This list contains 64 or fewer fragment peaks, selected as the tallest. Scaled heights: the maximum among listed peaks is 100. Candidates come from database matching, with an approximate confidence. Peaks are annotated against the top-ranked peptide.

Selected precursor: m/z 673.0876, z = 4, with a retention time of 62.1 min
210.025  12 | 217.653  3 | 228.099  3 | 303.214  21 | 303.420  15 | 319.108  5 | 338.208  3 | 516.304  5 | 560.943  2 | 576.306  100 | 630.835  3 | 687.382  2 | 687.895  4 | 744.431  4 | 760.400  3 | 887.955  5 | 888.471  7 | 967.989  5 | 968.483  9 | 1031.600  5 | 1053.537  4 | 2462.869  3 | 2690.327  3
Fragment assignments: 303.21 y2, 319.11 internal SC[Carbamidomethyl]A, 338.21 b3, 516.30 y8^2, 630.84 y10^2, 687.38 y11^2, 967.99 y15^2, 968.48 y15^2 13C, 1031.60 y8
Putative peptide: [Gln->pyro-Glu]-QLLSC[Carbamidomethyl]AVC[Carbamidomethyl]C[Carbamidomethyl]QLLNDPYKPKDKR
How sure: high, 90%
Mods: cyclisation to pyroglutamate on the N-terminus, carbamidomethylation on C5, carbamidomethylation on C8 and carbamidomethylation on C9 | Monoisotopic mass: 2688.3186 Da | Intensity explained: 26% | Bonds covered: 6 of 21 | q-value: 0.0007 | Precursor neutral mass: 2688.321 Da

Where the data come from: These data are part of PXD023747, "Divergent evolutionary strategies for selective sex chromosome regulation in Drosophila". Origin (species): Drosophila virilis. Protein digestion was performed with trypsin. Note that the data were acquired on Q Exactive HF with HCD fragmentation.